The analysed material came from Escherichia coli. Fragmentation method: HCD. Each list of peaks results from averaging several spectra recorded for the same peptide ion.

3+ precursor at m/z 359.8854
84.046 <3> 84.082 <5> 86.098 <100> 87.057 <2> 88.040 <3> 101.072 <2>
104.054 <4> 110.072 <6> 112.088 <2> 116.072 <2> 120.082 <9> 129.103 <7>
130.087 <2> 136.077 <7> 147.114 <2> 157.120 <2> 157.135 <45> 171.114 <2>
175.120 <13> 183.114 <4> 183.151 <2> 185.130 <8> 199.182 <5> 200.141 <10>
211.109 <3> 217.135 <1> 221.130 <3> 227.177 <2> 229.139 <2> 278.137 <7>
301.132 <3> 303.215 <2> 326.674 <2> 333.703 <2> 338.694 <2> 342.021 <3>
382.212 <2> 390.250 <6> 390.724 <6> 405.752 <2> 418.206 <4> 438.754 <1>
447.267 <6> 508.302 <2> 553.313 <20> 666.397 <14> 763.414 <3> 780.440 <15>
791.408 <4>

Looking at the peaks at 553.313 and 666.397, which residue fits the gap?
The residue mass of leucine or isoleucine (L/I) is 113.084, which matches the gap of 113.084.

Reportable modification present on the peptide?
No.

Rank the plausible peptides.
AIINIYSKR [confident]

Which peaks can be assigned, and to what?
86.098 -> imm. L/I, 157.135 -> a_2+, 553.313 -> y_4+, 780.440 -> y_6+, 666.397 -> y_5+, 175.120 -> y_1+, 185.130 -> b_2+, 136.077 -> imm. Y, 447.267 -> y_7++, 390.724 -> y_6++, 390.250 -> y_3+, 84.082 -> imm. K-NH3, 199.182 -> int II-CO, 763.414 -> y_6-NH3+, 333.703 -> y_5++, 382.212 -> y_6-NH3++, 227.177 -> int II, 112.088 -> imm. R-NH3, 87.057 -> imm. N, 303.215 -> y_2+, 438.754 -> y_7-NH3++